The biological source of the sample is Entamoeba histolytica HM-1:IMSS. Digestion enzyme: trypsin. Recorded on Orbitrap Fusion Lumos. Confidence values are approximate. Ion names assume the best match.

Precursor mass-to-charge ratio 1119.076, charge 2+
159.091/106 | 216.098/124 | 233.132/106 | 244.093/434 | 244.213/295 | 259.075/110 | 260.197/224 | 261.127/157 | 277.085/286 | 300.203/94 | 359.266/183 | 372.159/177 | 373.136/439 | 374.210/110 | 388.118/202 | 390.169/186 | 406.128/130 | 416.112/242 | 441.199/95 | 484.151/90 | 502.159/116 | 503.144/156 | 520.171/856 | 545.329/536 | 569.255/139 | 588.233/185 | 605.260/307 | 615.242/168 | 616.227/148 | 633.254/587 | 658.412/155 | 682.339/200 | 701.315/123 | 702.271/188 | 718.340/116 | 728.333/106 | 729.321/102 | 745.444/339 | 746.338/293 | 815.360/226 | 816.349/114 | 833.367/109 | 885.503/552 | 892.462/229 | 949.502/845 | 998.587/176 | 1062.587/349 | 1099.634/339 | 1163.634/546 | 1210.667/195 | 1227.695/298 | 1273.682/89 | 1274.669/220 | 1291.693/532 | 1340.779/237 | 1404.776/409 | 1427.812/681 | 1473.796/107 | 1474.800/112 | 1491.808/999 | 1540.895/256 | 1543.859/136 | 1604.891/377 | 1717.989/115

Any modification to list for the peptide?
Yes. Mods: oxidation on M4 and oxidation on M13.

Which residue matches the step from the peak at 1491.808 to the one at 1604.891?
Observed difference: 113.083. Matching residue: leucine or isoleucine (L/I). Residue mass: 113.084.

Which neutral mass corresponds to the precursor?
(m/z − 1.00728) × 2 = 2236.137 Da.

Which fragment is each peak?
y2 +LK at 260.197 | y3 +V at 359.266 | y5 +GE at 545.329 | y6 +I at 658.412 | y7 +S at 745.444 | y9 +GM(ox) at 949.502 | y10 +I at 1062.587 | y11 +T at 1163.634 | y12 +Q at 1291.693 | y13 +L at 1404.776 | y14 +S at 1491.808 | y15 +L at 1604.891 | y16 +L at 1717.989 | b2 +NE at 244.093 | b3 +E at 373.136 | b4 +M(ox) at 520.171 | b5 +L at 633.254 | b6 +L at 746.338 | b7 +S at 833.367 | y9-CH4SO at 885.503 | y10-CH4SO at 998.587 | y11-CH4SO at 1099.634 | y12-CH4SO at 1227.695 | y12-H2O at 1273.682 | y12-NH3 at 1274.669 | y13-CH4SO at 1340.779 | y14-CH4SO at 1427.812 | y14-H2O at 1473.796 | y15-CH4SO at 1540.895 | b4-H2O at 502.159 | b4-NH3 at 503.144 | b5-CH4SO at 569.255 | b5-H2O at 615.242 | b5-NH3 at 616.227 | b6-CH4SO at 682.339 | b6-H2O at 728.333 | b7-H2O at 815.360 | b7-NH3 at 816.349 | a2 at 216.098 | a5 at 605.260 | a6 at 718.340 | internal-M(ox)L-CO at 233.132 | internal-EM(ox)-H2O at 259.075 | internal-M(ox)L at 261.127 | internal-EM(ox) at 277.085 | internal-EM(ox)L-H2O at 372.159 | internal-M(ox)LL at 374.210 | internal-EEM(ox)-H2O at 388.118 | internal-EM(ox)L at 390.169 | internal-EEM(ox) at 406.128 | y14-H2O isotope at 1474.800

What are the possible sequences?
NEEM(ox)LLSLQTIGM(ox)SIGEVLK
Estimated confidence: very strong, 99%

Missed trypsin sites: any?
Zero.

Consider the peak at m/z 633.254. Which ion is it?
The identity of the m/z 633.254 peak is b5: the first 5 residues (NEEML), charge 1+.

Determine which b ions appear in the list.
b2, b3, b4, b5, b6 and b7.